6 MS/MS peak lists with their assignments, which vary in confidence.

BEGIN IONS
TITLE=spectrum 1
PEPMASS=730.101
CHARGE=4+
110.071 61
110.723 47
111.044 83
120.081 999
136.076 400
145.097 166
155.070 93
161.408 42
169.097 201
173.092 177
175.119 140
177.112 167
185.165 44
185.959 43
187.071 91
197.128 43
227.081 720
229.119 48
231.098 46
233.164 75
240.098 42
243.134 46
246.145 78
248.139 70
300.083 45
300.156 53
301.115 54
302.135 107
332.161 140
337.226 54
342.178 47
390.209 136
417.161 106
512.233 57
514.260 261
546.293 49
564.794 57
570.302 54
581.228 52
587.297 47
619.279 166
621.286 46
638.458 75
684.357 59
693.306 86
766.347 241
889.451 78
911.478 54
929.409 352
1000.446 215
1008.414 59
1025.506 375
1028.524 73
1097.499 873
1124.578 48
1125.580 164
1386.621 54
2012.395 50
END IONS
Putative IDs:
* TAEDYLGEEVTEAVITVPAYFNDSQR [90%]
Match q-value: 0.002 | Measured neutral mass: 2916.375 Da
Peak annotations: Imm-F (120.081), Imm-Y (136.076), a2 (145.097), int. PA (169.097), b2 (173.092), y1 (175.119), int. GE (187.071), int. VP (197.128), int. EV (229.119), int. TE (231.098), int. LGE (300.156), b3 (302.135), int. PAY (332.161), y3 (390.209), b4 (417.161), y5 (619.279), b6 (693.306), y6 (766.347), y7 (929.409), y8 (1000.446), b9 (1008.414), y9 (1097.499)

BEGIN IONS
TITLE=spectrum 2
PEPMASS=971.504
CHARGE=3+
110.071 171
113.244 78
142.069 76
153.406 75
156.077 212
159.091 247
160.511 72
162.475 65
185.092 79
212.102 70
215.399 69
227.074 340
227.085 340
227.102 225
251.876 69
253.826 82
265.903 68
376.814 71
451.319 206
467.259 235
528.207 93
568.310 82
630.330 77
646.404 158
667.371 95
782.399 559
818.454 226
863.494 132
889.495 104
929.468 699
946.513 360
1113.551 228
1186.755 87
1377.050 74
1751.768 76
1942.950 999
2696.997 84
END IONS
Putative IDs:
* (tmtpro)-LLDGDAGPNTGGMGAYSPAPVVTPTLH [90%]
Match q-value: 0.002 | Measured neutral mass: 2911.490 Da | Specificity: one end was not made by the enzyme
Peak annotations: Imm-H (110.071), y1 (156.077), y4 (467.259), y5 (568.310), b3 (646.404), y6 (667.371), b5 (818.454), y8 (863.494), b6 (889.495), b7 (946.513)

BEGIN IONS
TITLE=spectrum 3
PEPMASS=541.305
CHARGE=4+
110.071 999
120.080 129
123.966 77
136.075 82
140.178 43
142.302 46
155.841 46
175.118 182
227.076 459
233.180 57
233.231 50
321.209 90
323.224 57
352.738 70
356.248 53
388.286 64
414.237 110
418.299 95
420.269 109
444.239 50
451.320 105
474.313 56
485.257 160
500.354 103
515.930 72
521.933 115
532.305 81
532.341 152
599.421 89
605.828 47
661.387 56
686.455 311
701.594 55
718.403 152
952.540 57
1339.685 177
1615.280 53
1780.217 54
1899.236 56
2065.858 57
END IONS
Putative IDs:
* (tmtpro)-IGGEGHNLQEHSVVLIR [99%]
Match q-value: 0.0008 | Measured neutral mass: 2161.191 Da | Specificity: one end was not made by the enzyme
Peak annotations: Imm-H (110.071), y1 (175.118), b1 (418.299), b7^2 (485.257), y4 (500.354), b12^3 (521.933), b3 (532.341), y5 (599.421), b9^2 (605.828), b4 (661.387), y6 (686.455), b5 (718.403), b10 (1339.685)

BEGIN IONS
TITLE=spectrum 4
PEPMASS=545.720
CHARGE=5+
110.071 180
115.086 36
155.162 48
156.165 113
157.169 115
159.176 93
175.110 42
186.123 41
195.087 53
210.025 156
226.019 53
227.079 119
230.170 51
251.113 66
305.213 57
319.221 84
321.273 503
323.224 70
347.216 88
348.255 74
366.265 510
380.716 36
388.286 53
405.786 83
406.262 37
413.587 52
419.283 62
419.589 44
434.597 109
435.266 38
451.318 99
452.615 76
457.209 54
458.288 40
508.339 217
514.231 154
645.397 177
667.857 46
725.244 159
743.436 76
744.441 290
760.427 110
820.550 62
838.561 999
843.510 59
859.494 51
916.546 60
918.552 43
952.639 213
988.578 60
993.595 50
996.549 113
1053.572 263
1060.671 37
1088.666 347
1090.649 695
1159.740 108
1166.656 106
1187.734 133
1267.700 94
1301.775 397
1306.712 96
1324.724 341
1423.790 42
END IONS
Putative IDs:
* (tmtpro)-TK(tmtpro)P(ox)HVNVGTIGHVDHGK(tmtpro) [50%]
* (tmtpro)-TK(tmtpro)PH(ox)VNVGTIGHVDHGK(tmtpro) [20%]
* something else [30%]
The doubt is over which residue is modified.
Measured neutral mass: 2723.564 Da
Peak annotations (best match): Imm-H (110.071), int. GH (195.087), int. P(ox)H (251.113), cleaved tag (305.213), y4^2 (380.716), b1 (406.262), b6^3 (434.597), y1 (451.318), y2 (508.339), y3 (645.397), y4 (760.427), b2-H2O (820.550), b2 (838.561), y5 (859.494), y6 (996.549), y7 (1053.572), a4 (1060.671), b4 (1088.666), a5 (1159.740), y8 (1166.656), b5 (1187.734), y9 (1267.700), b6 (1301.775), y10-H2O (1306.712), y10 (1324.724), y11 (1423.790)

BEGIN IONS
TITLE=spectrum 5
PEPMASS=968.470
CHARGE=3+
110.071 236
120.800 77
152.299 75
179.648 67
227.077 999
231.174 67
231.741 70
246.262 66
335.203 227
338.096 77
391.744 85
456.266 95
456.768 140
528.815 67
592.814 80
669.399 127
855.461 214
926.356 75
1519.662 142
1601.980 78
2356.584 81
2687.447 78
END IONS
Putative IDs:
* (tmtpro)-QVHLEESGLSPAEIWC(cam)NESQER isolated at M+1 [40%]
* (tmtpro)-QVHLEESGLSPAEIWC(cam)N(deam)ESQER [15%]
* something else [45%]
The 1 Da shift has two readings: isotope or deamidation.
Measured neutral mass: 2902.388 Da (M+1 peak)
Peak annotations (best match): Imm-H (110.071), b3^2 (335.203), b4^2 (391.744), b5^2 (456.266), b5^2 iso1 (456.768), b8^2 (592.814), b3 (669.399)

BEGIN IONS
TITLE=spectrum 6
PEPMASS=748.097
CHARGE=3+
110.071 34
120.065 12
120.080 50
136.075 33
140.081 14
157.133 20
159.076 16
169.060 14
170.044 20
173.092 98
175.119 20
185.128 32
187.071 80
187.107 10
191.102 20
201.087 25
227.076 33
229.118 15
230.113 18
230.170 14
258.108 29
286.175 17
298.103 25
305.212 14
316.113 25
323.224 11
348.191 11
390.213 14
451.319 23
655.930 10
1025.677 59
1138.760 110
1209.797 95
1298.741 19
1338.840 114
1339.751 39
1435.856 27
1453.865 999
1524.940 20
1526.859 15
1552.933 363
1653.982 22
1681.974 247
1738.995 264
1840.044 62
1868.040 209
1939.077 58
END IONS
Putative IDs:
* (tmtpro)-AGRPLLIIAEDVEGEALAT [90%]
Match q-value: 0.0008 | Measured neutral mass: 2241.269 Da | Specificity: one end was not made by the enzyme
Peak annotations: y1 (120.065), int. IA-CO (157.133), int. EG-CO (159.076), int. EG-H2O (169.060), y2-H2O (173.092), int. IA (185.128), int. EG (187.071), y2 (191.102), int. AE (201.087), int. VE (229.118), int. GEA (258.108), y3-H2O (286.175), int. AED-H2O (298.103), cleaved tag (305.212), int. AED (316.113), b7 (1025.677), b8 (1138.760), b9 (1209.797), b10 (1338.840), b11-H2O (1435.856), b11 (1453.865), a12 (1524.940), b12 (1552.933), a13 (1653.982), b13 (1681.974), b14 (1738.995), a15 (1840.044), b15 (1868.040), b16 (1939.077)

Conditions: Protease used: trypsin. Source instrument: Orbitrap Exploris 480. The peak lists were processed by MaxQuant, which moves fragments of known charge to their 1+ m/z.